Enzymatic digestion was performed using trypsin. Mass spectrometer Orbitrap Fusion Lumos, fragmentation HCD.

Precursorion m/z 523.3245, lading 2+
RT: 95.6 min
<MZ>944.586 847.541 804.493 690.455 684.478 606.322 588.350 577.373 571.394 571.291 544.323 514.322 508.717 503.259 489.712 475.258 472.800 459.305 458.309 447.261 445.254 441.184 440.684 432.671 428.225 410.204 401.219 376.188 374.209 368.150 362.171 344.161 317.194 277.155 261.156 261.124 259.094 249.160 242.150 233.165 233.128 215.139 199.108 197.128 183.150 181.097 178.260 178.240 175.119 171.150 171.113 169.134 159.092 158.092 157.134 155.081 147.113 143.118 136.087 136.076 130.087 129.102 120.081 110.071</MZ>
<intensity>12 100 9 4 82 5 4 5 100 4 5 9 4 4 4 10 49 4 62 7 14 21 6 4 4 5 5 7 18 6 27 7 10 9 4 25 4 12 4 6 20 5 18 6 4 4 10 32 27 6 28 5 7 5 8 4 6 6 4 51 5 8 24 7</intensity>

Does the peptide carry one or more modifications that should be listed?
Nope.

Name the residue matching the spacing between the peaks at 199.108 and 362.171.
Subtraction gives 163.063, which matches the residue mass of tyrosine (Y) (163.063).

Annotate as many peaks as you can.
175.119,y1 +R
458.309,y4 +GLL
571.394,y5 +L
684.478,y6 +L
847.541,y7 +Y
944.586,y8 +P
472.800,y8++
199.108,b2 +TP
362.171,b3 +Y
475.258,b4 +L
158.092,y1-NH3
181.097,b2-H2O
344.161,b3-H2O
171.113,a2
447.261,a4
514.322,prec-H2O++
233.128,internal-PY-CO
249.160,internal-YL-CO
261.124,internal-PY
277.155,internal-YL
374.209,internal-PYL
136.076,imm. Y

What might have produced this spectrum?
TPYLLGLLR
How sure: very high

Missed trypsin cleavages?
None present.